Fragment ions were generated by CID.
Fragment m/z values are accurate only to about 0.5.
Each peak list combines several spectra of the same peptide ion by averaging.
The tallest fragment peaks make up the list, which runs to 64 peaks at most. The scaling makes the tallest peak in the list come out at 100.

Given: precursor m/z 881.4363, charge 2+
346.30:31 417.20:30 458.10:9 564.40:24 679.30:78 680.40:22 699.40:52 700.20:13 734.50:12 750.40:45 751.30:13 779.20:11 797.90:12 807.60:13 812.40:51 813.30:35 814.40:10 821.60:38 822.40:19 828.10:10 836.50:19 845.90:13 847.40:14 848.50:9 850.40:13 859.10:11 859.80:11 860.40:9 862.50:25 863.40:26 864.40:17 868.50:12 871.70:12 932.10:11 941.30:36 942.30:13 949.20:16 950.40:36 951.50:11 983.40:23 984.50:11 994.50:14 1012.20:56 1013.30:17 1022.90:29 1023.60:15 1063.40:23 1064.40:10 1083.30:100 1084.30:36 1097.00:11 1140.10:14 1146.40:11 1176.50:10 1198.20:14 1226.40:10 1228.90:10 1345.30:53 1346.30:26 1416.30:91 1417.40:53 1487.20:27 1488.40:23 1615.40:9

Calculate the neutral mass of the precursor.
The expression (m/z − 1.00728) × 2 evaluates to 1760.858 Da.

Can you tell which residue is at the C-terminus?
Lysine, K.

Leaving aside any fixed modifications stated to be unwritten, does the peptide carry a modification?
Yes. Present: acetylation on the N-terminus.

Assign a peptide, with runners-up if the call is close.
(ac)-GSEAAQLLEAADFAAQK - firm

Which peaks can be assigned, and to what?
346.30 y_3, 417.20 y_4, 458.10 b_5, 564.40 y_5, 679.30 y_6, 680.40 y_6 M+1, 699.40 b_7, 750.40 y_7, 751.30 y_7 M+1, 812.40 b_8, 821.60 y_8, 822.40 y_8 M+1, 941.30 b_9, 942.30 b_9 M+1, 950.40 y_9, 951.50 y_9 M+1, 994.50 b_10-H2O, 1063.40 y_10, 1064.40 y_10 M+1, 1083.30 b_11, 1084.30 b_11 M+1, 1176.50 y_11

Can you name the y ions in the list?
y3, y4, y5, y6, y7, y8, y9, y10 and y11.

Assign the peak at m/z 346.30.
mz=346.30; ion=y_3; description=the last 3 residues (AQK), charge 1+

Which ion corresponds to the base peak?
Assignment for m/z 1083.30: b_11, i.e. the first 11 residues (GSEAAQLLEAA), charge 1+.

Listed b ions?
b5, b7, b8, b9 and b11.